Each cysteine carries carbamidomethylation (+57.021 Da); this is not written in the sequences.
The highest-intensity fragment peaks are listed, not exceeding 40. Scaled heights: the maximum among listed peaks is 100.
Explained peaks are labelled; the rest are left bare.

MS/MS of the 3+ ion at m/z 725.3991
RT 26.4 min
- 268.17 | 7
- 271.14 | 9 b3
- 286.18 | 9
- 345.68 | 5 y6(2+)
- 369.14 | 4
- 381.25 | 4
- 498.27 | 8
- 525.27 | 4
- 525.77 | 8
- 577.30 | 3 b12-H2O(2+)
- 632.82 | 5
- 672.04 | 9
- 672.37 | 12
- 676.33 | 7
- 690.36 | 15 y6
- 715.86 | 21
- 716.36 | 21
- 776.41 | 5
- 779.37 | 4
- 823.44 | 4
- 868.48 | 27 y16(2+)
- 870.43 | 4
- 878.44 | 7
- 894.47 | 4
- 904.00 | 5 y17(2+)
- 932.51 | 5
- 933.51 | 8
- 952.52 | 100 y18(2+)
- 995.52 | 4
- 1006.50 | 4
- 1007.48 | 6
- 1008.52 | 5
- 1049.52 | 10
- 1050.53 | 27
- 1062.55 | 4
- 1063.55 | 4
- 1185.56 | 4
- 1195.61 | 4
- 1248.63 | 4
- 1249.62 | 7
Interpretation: AAQPAPGVRPEPTVLPLSSMR - 60%
Neutral mass: 2173.175 Da

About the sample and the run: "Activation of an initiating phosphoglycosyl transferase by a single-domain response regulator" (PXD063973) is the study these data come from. The sample was taken from Myxococcus xanthus DK 1622. The protease used was trypsin. These are HCD spectra acquired on Orbitrap Exploris 480.